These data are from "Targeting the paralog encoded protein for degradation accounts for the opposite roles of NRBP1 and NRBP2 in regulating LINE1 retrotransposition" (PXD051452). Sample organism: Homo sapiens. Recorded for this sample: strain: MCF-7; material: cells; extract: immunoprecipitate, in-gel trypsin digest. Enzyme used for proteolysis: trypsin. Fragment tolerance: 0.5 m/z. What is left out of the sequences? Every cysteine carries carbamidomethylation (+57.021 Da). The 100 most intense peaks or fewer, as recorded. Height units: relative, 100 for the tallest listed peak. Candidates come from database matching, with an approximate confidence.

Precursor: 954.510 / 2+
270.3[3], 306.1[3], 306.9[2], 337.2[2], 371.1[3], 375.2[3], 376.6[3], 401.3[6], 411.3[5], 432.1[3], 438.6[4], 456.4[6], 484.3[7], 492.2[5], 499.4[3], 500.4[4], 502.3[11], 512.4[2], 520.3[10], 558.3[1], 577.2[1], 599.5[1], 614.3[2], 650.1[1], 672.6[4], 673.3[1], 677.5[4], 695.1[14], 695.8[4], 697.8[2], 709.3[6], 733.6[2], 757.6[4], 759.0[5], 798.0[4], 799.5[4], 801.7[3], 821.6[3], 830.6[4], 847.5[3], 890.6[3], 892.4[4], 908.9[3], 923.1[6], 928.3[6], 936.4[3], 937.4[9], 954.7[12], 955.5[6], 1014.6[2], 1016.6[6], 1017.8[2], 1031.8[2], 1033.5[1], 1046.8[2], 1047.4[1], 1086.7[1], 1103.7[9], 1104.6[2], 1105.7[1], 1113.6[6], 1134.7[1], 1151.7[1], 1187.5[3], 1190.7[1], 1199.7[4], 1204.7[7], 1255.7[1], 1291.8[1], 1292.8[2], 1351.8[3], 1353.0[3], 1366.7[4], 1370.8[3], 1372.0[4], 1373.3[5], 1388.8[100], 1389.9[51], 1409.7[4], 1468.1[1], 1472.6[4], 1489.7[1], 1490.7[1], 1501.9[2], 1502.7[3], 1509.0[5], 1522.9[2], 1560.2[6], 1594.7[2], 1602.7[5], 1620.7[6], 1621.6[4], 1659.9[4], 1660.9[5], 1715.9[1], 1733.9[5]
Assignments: 401.3 [y3], 500.4 [y4], 757.6 [y7], 1016.6 [y10], 1103.7 [y11], 1204.7 [y12], 1388.8 [y14], 695.1 [y14 2+], 1501.9 [y15], 1659.9 [y17], 830.6 [y17 2+], 520.3 [b5], 892.4 [b9], 1620.7 [b17], 1733.9 [b18], 1370.8 [y14-H2O], 502.3 [b5-H2O], 1489.7 [b16-H2O], 1715.9 [b18-H2O], 492.2 [a5], 1017.8 [y10 13C], 1104.6 [y11 13C], 1389.9 [y14 13C], 1621.6 [b17 13C], 1660.9 [y17 13C]
Peptide: TM[Oxidation]TGLPSTSGTTASVVIIR - 0.99
Chemical formula: C80H142N22O29S
Theoretical neutral mass: 1907.0034 Da
Backbone bonds with an ion: 11 of 18
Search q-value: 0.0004
Taxon: Homo sapiens
Order not fixed by the main ion series: T1-M2, T3-G4, P6-S7, G10-T12, A13-V15